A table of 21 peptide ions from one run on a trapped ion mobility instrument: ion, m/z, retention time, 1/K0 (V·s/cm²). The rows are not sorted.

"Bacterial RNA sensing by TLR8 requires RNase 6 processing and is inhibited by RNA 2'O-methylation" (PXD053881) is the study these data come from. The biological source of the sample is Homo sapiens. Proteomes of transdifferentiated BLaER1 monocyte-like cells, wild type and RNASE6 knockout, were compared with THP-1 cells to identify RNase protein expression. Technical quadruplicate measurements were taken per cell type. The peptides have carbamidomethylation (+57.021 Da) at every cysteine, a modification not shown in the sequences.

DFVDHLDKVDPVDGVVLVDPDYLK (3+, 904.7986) RT 85.1 min; 1/K0 = 0.973
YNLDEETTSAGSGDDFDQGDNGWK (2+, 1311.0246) RT 58.8 min; 1/K0 = 1.282
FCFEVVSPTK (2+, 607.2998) RT 60.1 min; 1/K0 = 0.912
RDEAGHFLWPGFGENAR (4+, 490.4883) RT 61.1 min; 1/K0 = 0.815
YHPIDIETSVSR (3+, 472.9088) RT 35.9 min; 1/K0 = 0.759
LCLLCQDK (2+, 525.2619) RT 31.2 min; 1/K0 = 0.837
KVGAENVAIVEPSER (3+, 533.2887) RT 28.8 min; 1/K0 = 0.801
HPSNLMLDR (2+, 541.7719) RT 15.7 min; 1/K0 = 0.876
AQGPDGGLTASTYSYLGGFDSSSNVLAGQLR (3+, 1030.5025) RT 85.1 min; 1/K0 = 1.195
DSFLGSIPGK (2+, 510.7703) RT 53.7 min; 1/K0 = 0.846
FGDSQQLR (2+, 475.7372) RT 13.4 min; 1/K0 = 0.781
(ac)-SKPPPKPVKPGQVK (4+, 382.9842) RT 7.5 min; 1/K0 = 0.727
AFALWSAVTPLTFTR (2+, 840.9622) RT 89.6 min; 1/K0 = 1.076
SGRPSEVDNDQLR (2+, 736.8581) RT 9.8 min; 1/K0 = 0.971
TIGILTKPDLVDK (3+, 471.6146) RT 52.5 min; 1/K0 = 0.806
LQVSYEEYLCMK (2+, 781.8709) RT 69.9 min; 1/K0 = 1.031
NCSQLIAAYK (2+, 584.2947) RT 31.5 min; 1/K0 = 0.879
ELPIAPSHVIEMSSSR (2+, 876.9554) RT 59.0 min; 1/K0 = 1.131
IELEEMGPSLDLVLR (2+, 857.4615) RT 86.5 min; 1/K0 = 1.082
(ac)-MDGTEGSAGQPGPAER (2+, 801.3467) RT 28.5 min; 1/K0 = 1.056
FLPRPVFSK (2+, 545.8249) RT 38.4 min; 1/K0 = 0.899